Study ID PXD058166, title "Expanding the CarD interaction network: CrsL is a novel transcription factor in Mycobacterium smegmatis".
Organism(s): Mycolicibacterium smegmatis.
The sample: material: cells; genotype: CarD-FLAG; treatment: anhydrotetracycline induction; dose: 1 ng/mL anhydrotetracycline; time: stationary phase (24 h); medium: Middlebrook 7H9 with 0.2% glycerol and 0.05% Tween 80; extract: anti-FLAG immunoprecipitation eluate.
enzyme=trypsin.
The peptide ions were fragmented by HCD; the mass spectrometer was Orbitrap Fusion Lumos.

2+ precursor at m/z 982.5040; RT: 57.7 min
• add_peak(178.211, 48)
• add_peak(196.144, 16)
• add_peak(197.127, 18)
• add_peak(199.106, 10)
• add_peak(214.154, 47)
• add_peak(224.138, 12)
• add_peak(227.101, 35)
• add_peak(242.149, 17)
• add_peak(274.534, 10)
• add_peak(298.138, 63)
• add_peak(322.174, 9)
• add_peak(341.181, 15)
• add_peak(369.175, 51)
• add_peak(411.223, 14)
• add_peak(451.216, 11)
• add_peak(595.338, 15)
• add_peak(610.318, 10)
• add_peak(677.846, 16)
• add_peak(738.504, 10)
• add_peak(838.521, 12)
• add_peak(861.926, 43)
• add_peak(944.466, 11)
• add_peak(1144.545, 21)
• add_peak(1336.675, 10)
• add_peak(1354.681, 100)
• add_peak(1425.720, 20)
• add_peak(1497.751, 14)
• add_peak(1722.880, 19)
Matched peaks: 411.223 (y3 +YTK) | 595.338 (y5 +AI) | 1144.545 (y10) | 1354.681 (y12 +PL) | 677.846 (y12^2+) | 1425.720 (y13 +A) | 861.926 (y16^2+ +PEA) | 242.149 (b2 +QI) | 610.318 (b6) | 1336.675 (y12-18) | 224.138 (b2-18) | 322.174 (b3-17) | 451.216 (b4-17) | 214.154 (a2) | 199.106 (internal-PE-28) | 227.101 (internal-PE) | 298.138 (internal-PEA) | 369.175 (internal-PEAA)
Rank 1: QIPEAAPLGTFEDAIYTK
Reliability: fairly high
Formula: C90H138N20O29
Calculated monoisotopic mass: 1962.9939 Da
Matched intensity: 75%
Cleavages seen: 6 of 17
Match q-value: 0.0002
Protein match: Extracellular solute-binding protein, family protein 3 (MSMEG_0114, A0QNP2)
Position in protein: 317-334
Precursor neutral mass: 1962.993 Da